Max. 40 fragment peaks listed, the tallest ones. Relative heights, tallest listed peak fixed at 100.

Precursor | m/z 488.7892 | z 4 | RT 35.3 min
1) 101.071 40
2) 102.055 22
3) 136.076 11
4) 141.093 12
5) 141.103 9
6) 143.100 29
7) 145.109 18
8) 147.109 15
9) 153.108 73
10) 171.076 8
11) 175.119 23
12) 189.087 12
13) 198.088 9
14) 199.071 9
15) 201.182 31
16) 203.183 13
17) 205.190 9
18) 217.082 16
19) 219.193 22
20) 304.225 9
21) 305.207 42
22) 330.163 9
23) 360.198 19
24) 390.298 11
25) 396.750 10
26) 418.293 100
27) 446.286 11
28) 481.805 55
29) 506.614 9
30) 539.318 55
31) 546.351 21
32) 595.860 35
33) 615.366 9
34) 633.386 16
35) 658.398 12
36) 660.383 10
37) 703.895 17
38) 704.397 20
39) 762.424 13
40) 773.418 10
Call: [iTRAQ8plex]-LQSEIDAVK[iTRAQ8plex]GQR
Confidence in the match: confident, 99%
Lower-ranked matches: -
Theoretical neutral mass: 1951.1312 Da
Precursor mass error: -1.8 ppm
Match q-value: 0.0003
Species: Ctenopharyngodon idella
Order not fixed by the main ion series: G10-Q11
Peak labels: Q immonium at 101.07; E immonium at 102.06; y_1 at 175.12; SE-28 internal at 189.09; SE-18 internal at 199.07; SE internal at 217.08; SEI internal at 330.16; y_3 at 360.20; a_1 at 390.30; y_4^2 at 396.75; b_1 at 418.29; y_5^2 at 446.29; y_6^2 at 481.81; y_7^2 at 539.32; b_2 at 546.35; y_8^2 at 595.86; b_3 at 633.39; y_9^2 at 660.38; y_10^2 at 703.90; y_10^2 isotope at 704.40; b_4 at 762.42

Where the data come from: Cleavage enzyme: trypsin. The peptides were measured on Q Exactive.